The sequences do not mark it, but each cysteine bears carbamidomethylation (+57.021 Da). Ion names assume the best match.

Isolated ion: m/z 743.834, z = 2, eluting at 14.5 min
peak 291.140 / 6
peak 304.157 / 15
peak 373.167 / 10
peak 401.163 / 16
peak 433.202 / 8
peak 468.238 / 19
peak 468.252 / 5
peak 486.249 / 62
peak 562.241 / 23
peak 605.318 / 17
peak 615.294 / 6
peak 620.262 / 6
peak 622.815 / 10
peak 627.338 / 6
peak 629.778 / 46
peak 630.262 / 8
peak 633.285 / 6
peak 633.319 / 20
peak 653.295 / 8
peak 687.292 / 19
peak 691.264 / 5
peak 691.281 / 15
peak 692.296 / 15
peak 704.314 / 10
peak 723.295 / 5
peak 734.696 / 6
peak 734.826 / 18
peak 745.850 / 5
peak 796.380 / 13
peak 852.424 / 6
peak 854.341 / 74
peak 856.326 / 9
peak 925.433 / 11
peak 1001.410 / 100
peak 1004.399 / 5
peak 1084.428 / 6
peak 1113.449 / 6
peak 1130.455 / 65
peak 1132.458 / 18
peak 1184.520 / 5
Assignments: 304.157 is y2 +ER, 433.202 is y3 +E, 562.241 is y4 +E, 691.281 is y5 +E, 854.341 is y6 +Y, 1001.410 is y7 +F, 1130.455 is y8 +E, 629.778 is y9^2+ +K, 687.292 is y10^2+ +D, 486.249 is b4, 633.319 is b5 +F, 796.380 is b6 +Y, 925.433 is b7 +E, 468.238 is b4-H2O, 734.826 is parent-H2O^2+, 373.167 is DKE internal
Top candidate: LDKEFYEEEER (prob. 0.99)
Modified residues: none | Molecular formula: C65H95N15O25 | Bonds covered: 9 of 10 | Measured neutral mass: 1485.653 Da

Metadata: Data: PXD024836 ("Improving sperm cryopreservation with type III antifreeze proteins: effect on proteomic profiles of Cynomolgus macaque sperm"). Peptides were generated by digestion with trypsin. Instrument of acquisition: timsTOF Pro.